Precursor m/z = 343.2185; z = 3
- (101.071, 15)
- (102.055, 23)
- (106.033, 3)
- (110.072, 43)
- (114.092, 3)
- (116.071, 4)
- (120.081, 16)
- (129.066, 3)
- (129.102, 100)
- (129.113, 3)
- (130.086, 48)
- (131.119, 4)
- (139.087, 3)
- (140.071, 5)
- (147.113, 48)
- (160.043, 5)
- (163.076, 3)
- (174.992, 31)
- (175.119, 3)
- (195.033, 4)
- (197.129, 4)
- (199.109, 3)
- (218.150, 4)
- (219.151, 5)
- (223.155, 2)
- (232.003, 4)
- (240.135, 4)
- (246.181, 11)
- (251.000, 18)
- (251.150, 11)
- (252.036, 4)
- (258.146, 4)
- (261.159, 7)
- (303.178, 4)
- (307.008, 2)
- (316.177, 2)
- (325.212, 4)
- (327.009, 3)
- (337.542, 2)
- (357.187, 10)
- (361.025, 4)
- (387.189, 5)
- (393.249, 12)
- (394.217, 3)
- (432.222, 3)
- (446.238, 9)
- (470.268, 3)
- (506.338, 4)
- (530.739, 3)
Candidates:
1. KKQHLFVK [0.95]
Modifications: none | Cleavages seen: 5 of 7 | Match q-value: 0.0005 | Organism: Homo sapiens | Order taken from the database: Q3-H4
Interpreted peaks: 147.113 (y1) | 246.181 (y2) | 393.249 (y3) | 197.129 (y3^2) | 506.338 (y4) | 129.102 (b2^2) | 130.086 (y1-17) | 337.542 (precursor-17^3) | 223.155 (int. HL-28) | 251.150 (int. HL) | 261.159 (int. LF) | 394.217 (int. KQH) | 101.071 (immonium Q) | 110.072 (immonium H) | 120.081 (immonium F)

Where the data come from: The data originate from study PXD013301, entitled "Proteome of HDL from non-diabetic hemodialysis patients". The sample was prepared from Homo sapiens. Proteolytic enzyme: trypsin. Spectrometer: Q Exactive.